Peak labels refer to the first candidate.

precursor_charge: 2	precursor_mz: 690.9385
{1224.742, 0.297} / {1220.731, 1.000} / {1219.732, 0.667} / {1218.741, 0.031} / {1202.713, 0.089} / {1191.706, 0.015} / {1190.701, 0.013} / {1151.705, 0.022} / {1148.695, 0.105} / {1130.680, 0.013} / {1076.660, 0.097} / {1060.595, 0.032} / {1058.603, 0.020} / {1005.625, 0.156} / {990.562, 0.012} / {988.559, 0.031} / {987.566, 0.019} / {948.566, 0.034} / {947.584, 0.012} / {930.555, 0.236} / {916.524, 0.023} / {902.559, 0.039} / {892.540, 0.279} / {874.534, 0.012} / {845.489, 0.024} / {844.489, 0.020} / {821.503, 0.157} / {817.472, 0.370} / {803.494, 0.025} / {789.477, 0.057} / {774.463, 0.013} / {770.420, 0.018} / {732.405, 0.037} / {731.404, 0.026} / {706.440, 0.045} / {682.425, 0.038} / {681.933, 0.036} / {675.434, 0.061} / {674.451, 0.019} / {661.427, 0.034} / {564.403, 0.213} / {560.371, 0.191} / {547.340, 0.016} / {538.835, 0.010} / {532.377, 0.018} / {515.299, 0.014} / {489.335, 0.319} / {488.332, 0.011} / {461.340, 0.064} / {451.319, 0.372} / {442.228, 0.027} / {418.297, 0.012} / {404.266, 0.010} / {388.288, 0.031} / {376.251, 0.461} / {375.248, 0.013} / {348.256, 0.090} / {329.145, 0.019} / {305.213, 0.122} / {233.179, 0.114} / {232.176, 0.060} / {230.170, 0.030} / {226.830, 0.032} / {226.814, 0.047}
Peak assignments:
* 451.319 = y1 +K(tmtpro)
* 564.403 = y2 +L
* 821.503 = y4 +EQ
* 892.540 = y5 +A
* 1005.625 = y6 +I
* 376.251 = b1 +(tmtpro)-A
* 489.335 = b2 +I
* 560.371 = b3 +A
* 817.472 = b5 +EQ
* 930.555 = b6 +L
* 674.451 = y3-H2O
* 675.434 = y3-NH3
* 803.494 = y4-H2O
* 874.534 = y5-H2O
* 348.256 = a1
* 461.340 = a2
* 532.377 = a3
* 789.477 = a5
* 902.559 = a6
* 681.933 = parent-H2O++
* 682.425 = parent-NH3++
* 329.145 = internal-AEQ
* 442.228 = internal-IAEQ
* 305.213 = whole tag
Candidate: (tmtpro)-AIAEQLK(tmtpro)
Est. probability: 95%
PTMs: a TMTpro tag on the N-terminus and a TMTpro tag on K7
Formula: C50[13C]14H111N11[15N]4O17
Monoisotopic mass: 1379.8633 Da
Intensity explained: 52%
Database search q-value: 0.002
Observed mass: 1379.862 Da
Order not fixed by the main ion series: E4-Q5

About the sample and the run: The protease used was trypsin. Instrument | Orbitrap Fusion Lumos.